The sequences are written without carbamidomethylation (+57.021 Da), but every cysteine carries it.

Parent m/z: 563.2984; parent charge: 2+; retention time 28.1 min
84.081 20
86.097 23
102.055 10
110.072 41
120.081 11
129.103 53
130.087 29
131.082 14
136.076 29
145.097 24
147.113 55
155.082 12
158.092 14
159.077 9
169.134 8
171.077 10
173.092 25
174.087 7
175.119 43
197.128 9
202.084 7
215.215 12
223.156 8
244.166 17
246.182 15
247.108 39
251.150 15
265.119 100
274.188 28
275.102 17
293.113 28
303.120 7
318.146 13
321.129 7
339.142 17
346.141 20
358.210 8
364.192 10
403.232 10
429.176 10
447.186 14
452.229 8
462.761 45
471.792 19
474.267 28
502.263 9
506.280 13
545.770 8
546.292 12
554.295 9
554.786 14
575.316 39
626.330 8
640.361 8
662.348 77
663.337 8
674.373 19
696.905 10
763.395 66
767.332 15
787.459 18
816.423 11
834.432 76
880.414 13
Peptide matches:
1) NSHLEGELVK (almost certain, 99%)
PTMs: none
Precursor error: -0.3 ppm
Protein: Coiled-coil domain 6-like protein (Esi_0143_0045, D7FKD2)
Measured neutral mass: 1124.582 Da
Order not fixed by the main ion series: E5-E7
Identified fragments: 84.081 -> imm K-NH3; 86.097 -> imm L/I; 102.055 -> imm E; 110.072 -> imm H; 129.103 -> y1-H2O+; 130.087 -> y1-NH3+; 147.113 -> y1+; 174.087 -> a2+; 202.084 -> b2+; 246.182 -> y2+; 321.129 -> b3-H2O+; 339.142 -> b3+; 452.229 -> b4+; 462.761 -> y8++; 506.280 -> y9++; 554.295 -> parent-H2O++; 554.786 -> parent-NH3++; 674.373 -> y6+; 767.332 -> b7+; 787.459 -> y7+; 880.414 -> b8+
Apparently also in the isolation window: EYATSTAEVR, 2+, precursor 563.77. Ions: 175.119 -> y1+; 274.188 -> y2+; 293.113 -> b2+; 403.232 -> y3+; 474.267 -> y4+; 575.316 -> y5+; 662.348 -> y6+; 763.395 -> y7+; 834.432 -> y8+

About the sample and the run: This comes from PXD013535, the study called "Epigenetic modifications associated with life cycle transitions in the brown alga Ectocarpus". Sample species: Ectocarpus siliculosus. Enzymatic digestion was performed using trypsin. The peptide ions were fragmented by HCD; the mass spectrometer was Q Exactive HF-X.